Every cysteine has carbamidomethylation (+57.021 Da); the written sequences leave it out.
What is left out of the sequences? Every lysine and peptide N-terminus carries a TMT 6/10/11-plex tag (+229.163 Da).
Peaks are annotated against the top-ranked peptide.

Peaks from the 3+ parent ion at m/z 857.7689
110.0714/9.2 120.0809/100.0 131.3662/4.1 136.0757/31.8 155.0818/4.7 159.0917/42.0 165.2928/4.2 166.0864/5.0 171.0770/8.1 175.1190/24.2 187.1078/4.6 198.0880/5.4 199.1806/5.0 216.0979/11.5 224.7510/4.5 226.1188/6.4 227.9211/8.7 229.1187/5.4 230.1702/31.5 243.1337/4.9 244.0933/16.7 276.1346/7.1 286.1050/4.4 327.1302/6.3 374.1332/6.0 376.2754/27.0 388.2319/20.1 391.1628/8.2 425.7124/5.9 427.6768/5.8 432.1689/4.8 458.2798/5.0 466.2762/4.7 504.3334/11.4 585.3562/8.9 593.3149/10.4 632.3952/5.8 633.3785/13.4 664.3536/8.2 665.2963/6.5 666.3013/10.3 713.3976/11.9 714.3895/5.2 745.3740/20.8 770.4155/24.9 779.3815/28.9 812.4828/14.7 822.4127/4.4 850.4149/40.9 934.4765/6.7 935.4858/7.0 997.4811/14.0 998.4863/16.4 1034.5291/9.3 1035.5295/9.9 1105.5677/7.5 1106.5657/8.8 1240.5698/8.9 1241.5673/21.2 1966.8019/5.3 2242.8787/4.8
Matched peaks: 120.0809 F immonium | 850.4149 b6 | 136.0757 Y immonium | 230.1702 intact tag | 779.3815 b5 | 770.4155 y7 | 175.1190 y1 | 388.2319 y3 | 244.0933 QD internal | 998.4863 b7 isotope | 997.4811 b7 | 713.3976 y6 | 216.0979 QD-CO internal | 593.3149 b3 | 1035.5295 y9 isotope | 1034.5291 y9 | 1240.5698 b9 | 1106.5657 y10 isotope | 664.3536 b4 | 391.1628 FQD internal | 1105.5677 y10 | 276.1346 FQ internal | 229.1187 DL internal | 155.0818 GP internal
Proposed sequence: SFEADAFQDLLATYGPLDNVR
Match confidence: almost certain, 99%
PTMs: only the fixed ones | Elemental formula: C113[13C]4H176N27[15N]O37 | Mass error: -0.3 ppm | Explained intensity: 58% | Backbone bonds with an ion: 12 of 20 | From protein: N-acetylglucosamine-6-phosphate deacetylase (AMDHD2, Q9Y303) | Protein's organism: Homo sapiens | Observed mass: 2570.285 Da

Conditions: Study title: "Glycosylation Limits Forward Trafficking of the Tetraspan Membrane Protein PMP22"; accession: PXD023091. In terms of species, the sample is from Homo sapiens. Sample details: strain: HEK293; material: cell lysate; treatment: anti-myc co-immunoprecipitation (PMP22 bait); extract: anti-myc immunoprecipitate; method: TMT 6-plex, MudPIT LC-MS/MS. Proteins were proteolysed with trypsin. Precursors were fragmented using HCD.